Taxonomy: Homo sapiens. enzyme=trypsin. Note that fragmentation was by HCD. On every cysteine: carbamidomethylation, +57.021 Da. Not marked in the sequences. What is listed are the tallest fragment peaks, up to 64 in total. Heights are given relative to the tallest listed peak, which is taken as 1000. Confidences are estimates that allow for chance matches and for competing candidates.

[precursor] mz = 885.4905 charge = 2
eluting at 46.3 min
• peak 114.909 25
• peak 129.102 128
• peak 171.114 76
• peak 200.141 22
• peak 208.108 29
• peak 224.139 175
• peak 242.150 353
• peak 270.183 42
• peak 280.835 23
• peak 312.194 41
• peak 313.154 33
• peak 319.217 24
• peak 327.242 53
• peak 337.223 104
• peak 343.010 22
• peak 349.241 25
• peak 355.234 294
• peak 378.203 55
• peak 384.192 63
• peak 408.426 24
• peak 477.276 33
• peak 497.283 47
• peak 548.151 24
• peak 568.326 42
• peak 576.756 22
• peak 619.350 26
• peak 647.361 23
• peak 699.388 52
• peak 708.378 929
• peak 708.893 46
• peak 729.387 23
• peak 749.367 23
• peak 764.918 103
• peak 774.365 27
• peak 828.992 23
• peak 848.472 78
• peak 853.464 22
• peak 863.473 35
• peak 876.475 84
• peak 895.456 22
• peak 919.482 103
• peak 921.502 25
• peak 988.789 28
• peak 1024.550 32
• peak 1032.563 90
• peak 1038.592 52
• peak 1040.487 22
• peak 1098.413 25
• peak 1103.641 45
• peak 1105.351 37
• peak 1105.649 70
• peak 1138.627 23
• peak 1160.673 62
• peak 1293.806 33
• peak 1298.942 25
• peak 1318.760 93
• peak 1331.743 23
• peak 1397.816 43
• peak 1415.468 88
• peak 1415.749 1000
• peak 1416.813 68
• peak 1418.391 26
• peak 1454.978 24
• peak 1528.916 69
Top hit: [+42.0106]-AKIPGTGALASAAAAVSGSK (good, 90%)
Mods: acetylation on the N-terminus
Bonds covered: 6 of 19
Protein: Reticulon-2 (RTN2, O75298)
Location: 522-541
Protein's organism: Homo sapiens
Observed mass: 1768.966 Da
Order not fixed by the main ion series: A1-K2, P4-A8, A10-A15, S17-K20
Peak assignments: 378.203 = y4, 919.482 = y11, 1032.563 = y12, 1415.749 = y17, 708.378 = y17^2+, 764.918 = y18^2+, 242.150 = b2, 355.234 = b3, 647.361 = b15^2+, 129.102 = y1-H2O, 224.139 = b2-H2O, 337.223 = b3-H2O, 327.242 = a3, 876.475 = precursor-H2O^2+, 171.114 = int. AV